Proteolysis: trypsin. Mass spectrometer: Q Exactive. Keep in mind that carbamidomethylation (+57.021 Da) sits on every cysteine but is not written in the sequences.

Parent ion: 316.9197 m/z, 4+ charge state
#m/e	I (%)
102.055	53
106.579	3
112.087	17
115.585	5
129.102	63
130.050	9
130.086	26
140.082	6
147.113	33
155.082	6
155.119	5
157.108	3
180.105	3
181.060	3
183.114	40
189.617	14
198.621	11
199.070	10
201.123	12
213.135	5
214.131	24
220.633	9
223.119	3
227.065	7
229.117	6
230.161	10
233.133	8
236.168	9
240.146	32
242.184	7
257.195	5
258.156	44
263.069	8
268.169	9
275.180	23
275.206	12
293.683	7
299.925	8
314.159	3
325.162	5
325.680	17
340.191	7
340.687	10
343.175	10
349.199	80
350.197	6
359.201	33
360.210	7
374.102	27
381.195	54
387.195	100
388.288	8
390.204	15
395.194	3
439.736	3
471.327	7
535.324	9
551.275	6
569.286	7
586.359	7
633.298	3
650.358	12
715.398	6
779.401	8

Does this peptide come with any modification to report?
Yes, list oxidation on M7.

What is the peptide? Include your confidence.
RTEVEDM(ox)LKK - very high

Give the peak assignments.
102.055 [immonium E], 112.087 [immonium R-NH3], 129.102 [y1-H2O], 130.086 [y1-NH3], 147.113 [y1], 201.123 [int EV-CO], 229.117 [int EV], 230.161 [a2], 236.168 [y4-CH4SO²⁺], 240.146 [b2-H2O], 242.184 [int LK], 257.195 [y2-H2O], 258.156 [b2], 263.069 [int DM(ox)], 268.169 [y4²⁺], 275.206 [y2], 293.683 [y5-CH4SO²⁺], 325.680 [y5²⁺], 359.201 [a3], 381.195 [y6-H2O²⁺], 387.195 [b3], 388.288 [y3], 390.204 [y6²⁺], 439.736 [y7²⁺], 471.327 [y4-CH4SO], 535.324 [y4], 551.275 [b9-NH3²⁺], 586.359 [y5-CH4SO], 650.358 [y5], 715.398 [y6-CH4SO], 779.401 [y6]

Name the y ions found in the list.
y1, y2, y3, y4, y5, y6 and y7.